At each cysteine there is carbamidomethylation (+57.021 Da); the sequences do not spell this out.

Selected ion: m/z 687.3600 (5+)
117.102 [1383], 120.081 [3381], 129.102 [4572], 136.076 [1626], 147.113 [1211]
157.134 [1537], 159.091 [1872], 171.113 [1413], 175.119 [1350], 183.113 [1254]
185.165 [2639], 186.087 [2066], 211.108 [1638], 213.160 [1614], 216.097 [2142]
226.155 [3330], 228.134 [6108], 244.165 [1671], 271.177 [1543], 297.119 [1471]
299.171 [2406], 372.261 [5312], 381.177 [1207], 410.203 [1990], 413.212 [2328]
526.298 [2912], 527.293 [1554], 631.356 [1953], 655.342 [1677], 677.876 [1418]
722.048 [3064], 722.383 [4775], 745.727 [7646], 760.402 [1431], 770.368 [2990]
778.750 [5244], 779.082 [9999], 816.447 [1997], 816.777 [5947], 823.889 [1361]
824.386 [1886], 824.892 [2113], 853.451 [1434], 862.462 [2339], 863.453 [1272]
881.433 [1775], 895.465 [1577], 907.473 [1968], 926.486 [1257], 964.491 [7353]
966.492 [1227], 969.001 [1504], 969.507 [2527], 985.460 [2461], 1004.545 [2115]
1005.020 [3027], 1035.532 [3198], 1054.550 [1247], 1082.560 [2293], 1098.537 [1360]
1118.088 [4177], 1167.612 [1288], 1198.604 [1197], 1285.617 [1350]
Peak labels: 147.113 is y1, 372.261 is y3, 631.356 is y5, 760.402 is y6, 907.473 is y7, 964.491 is y8, 1035.532 is y9, 1198.604 is y10, 1285.617 is y11, 895.465 is y15++, 969.001 is y16++, 1082.560 is y19++, 722.048 is y19+++, 1118.088 is y20++, 745.727 is y20+++, 1167.612 is y21++, 778.750 is y21+++, 816.447 is y22+++, 926.486 is y25+++, 969.507 is y26+++, 228.134 is b2, 413.212 is b5, 526.298 is b6, 655.342 is b7, 770.368 is b8, 985.460 is b10, 1098.537 is b11, 129.102 is y1-H2O, 211.108 is b2-NH3, 171.113 is int VA, 185.165 is int LV-CO, 186.087 is int QG, 213.160 is int LV, 216.097 is int SQ, 226.155 is int PK, 299.171 is int GGAL, 120.081 is imm(F), 136.076 is imm(Y), 722.383 is y19+++ isotope, 779.082 is y21+++ isotope, 816.777 is y22+++ isotope
Sequence: VQGGALEDSQLVAGVAFKKTFSYAGFEMQPKK via the M+1 peak
How sure: 90%
Modifications: none; Bonds covered: 20 of 31; Measured neutral mass: 3431.764 Da (M+1 peak); Stretches of unproven order: V1-Q2, G3-A5, S9-Q10, G14-A16, K18-F21, M28-Q29, P30-K31

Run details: The sample was prepared from Homo sapiens. Digestion was done with trypsin. Fragment ions were generated by HCD.